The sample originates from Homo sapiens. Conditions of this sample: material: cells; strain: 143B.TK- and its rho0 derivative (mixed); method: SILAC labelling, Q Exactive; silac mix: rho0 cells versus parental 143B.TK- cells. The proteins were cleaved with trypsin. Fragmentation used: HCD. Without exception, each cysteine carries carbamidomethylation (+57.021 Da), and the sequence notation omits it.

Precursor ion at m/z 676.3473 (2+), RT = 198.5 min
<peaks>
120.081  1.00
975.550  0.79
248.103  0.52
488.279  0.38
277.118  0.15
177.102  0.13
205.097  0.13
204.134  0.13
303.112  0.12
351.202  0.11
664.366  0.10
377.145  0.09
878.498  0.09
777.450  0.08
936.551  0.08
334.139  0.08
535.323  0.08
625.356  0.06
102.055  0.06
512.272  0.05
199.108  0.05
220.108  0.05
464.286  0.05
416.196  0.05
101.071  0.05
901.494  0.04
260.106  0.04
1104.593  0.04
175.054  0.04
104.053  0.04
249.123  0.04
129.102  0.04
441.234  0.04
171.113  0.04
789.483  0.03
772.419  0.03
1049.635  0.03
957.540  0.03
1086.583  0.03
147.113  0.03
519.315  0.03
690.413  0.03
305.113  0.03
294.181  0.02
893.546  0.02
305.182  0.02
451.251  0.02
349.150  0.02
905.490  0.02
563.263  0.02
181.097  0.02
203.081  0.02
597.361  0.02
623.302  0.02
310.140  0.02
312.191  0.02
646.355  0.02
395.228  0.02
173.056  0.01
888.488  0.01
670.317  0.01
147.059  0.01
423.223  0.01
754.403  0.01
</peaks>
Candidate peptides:
* (carb)-GFEPTLEALFGK	0.99
Calculated monoisotopic mass: 1350.6820 Da | Precursor mass error: -1.4 ppm | Share of listed intensity explained: 82% | Protein match: Apolipoprotein B-100 (APOB, P04114) | Neutral mass: 1350.680 Da | Residues the ladder does not order: G1-F2
Fragment matches:
ion	m/z
immonium E	102.055
immonium F	120.081
y_1-H2O	129.102
y_1	147.113
int. PT-CO	171.113
int. FG-CO	177.102
int. PT-H2O	181.097
int. PT	199.108
y_2	204.134
int. FG	205.097
a_2	220.108
b_2	248.103
int. FE-CO	249.123
int. FE	277.118
int. PTL-H2O	294.181
int. PTL	312.191
a_3	349.150
y_3	351.202
b_3	377.145
int. EPTL	441.234
y_4	464.286
y_9²⁺	488.279
int. PTLEA	512.272
y_5	535.323
int. PTLEAL	625.356
y_6-H2O	646.355
y_6	664.366
b_6-H2O	670.317
y_7	777.450
y_8	878.498
y_9-H2O	957.540
y_9	975.550
y_10-H2O	1086.583
y_10	1104.593